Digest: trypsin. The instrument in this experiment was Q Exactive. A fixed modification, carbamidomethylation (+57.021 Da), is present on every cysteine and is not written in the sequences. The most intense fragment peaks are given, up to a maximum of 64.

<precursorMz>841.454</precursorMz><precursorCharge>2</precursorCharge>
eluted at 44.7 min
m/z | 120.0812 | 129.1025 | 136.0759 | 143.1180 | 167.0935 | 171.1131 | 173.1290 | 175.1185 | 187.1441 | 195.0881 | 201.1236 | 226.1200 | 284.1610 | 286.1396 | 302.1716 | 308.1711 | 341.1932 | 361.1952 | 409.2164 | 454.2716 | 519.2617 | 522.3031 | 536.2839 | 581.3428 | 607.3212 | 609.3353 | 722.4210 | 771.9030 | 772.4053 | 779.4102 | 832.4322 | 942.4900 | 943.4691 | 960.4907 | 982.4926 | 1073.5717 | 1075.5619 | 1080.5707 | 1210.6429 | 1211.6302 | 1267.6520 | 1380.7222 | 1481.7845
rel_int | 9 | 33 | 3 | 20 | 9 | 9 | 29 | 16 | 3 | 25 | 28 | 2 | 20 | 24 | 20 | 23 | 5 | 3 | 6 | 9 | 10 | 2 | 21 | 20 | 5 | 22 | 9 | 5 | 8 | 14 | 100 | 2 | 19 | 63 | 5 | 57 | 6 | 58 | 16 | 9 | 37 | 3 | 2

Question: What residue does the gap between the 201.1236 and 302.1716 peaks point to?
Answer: A gap of 101.0480 fits threonine (T), residue mass 101.0477.

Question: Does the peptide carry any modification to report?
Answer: Negative.

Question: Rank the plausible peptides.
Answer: TVTLGHIQPQAPTYR
Assignment confidence: 0.99
Runners-up: none close

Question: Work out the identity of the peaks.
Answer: 136.0759 -> immonium Y, 143.1180 -> internal LG-CO, 167.0935 -> internal GH-CO, 171.1131 -> internal LG, 173.1290 -> a2, 175.1185 -> y1, 195.0881 -> internal GH, 201.1236 -> b2, 226.1200 -> internal QP, 284.1610 -> b3-H2O, 302.1716 -> b3, 308.1711 -> internal LGH, 409.2164 -> internal TLGH, 454.2716 -> b5-H2O, 519.2617 -> y4-NH3, 536.2839 -> y4, 581.3428 -> a6, 607.3212 -> y5, 609.3353 -> b6, 722.4210 -> b7, 832.4322 -> y7, 943.4691 -> y8-NH3, 960.4907 -> y8, 1073.5717 -> y9, 1210.6429 -> y10, 1267.6520 -> y11, 1481.7845 -> y13

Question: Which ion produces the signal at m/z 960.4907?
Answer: The ion y8 accounts for m/z 960.4907: the last 8 residues (QPQAPTYR), charge 1+.

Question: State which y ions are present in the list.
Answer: y1, y4, y5, y7, y8, y9, y10, y11 and y13.

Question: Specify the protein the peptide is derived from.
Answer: Phospholipid-transporting ATPase 3 (ALA3, Q9XIE6), residues 22 to 36.

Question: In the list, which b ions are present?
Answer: b2, b3, b6 and b7.